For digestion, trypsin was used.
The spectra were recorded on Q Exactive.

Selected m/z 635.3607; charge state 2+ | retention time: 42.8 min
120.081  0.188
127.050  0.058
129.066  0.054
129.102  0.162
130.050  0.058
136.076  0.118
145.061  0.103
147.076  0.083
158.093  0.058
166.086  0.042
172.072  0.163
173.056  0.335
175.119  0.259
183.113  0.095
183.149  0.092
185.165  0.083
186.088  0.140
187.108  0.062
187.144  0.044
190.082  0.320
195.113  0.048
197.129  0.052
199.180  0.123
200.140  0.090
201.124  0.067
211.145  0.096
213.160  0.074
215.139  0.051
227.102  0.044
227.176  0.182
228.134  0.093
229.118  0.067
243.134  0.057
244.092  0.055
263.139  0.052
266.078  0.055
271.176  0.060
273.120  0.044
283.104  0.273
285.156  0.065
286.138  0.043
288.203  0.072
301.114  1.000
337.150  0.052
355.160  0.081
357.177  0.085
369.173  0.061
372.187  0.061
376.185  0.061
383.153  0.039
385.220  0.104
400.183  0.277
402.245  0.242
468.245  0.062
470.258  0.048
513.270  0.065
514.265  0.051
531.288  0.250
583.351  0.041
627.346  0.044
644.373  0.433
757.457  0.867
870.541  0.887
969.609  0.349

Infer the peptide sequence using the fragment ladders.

For the precursor at m/z 635.3607 in charge state 2+, the neutral mass is 1268.707 Da.

The y series goes from the C-terminus, and its starting value is water plus a proton (19.018):
y1 175.119: +156.101 = R
y2 288.203: +113.084 = L/I
y3 402.245: +114.042 = N
y4 531.288: +129.043 = E
y5 644.373: +113.085 = L/I
y6 757.457: +113.084 = L/I
y7 870.541: +113.084 = L/I
y8 969.609: +99.068 = V
From: last y ion; to: whole peptide (MH+); difference: 300.11 = a gap that may be H + Y, or N + W (this step gives no order)

b series, N-terminal residue first, counted from a proton (1.007):
b2 173.056: +172.049 = a gap that may be D + G (this step gives no order)
b3 301.114: +128.058 = Q
b4 400.183: +99.069 = V
b5 513.270: +113.087 = L/I

Sequence with mass gaps: <gap 172.049>QVLLLENLR. Leu and Ile weigh the same, so both are written L.

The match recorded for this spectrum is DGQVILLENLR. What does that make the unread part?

The gap of 172.049 is DG, calculated 172.048.
The peptide's calculated mass is 1268.709 Da.

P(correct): 99%
Annotated peaks: 175.119 = y1, 288.203 = y2, 402.245 = y3, 531.288 = y4, 644.373 = y5, 757.457 = y6, 870.541 = y7, 969.609 = y8, 173.056 = b2, 301.114 = b3, 400.183 = b4, 513.270 = b5, 158.093 = y1-NH3, 271.176 = y2-NH3, 385.220 = y3-NH3, 514.265 = y4-NH3, 627.346 = y5-NH3, 283.104 = b3-H2O, 383.153 = b4-NH3, 145.061 = a2, 273.120 = a3, 372.187 = a4, 185.165 = int. VI-CO, 186.088 = int. GQ, 199.180 = int. IL-CO, 200.140 = int. QV-CO, 213.160 = int. VI, 215.139 = int. LE-CO, 227.176 = int. IL, 228.134 = int. QV, 243.134 = int. LE, 244.092 = int. EN, 285.156 = int. GQV, 357.177 = int. LEN, 470.258 = int. LLEN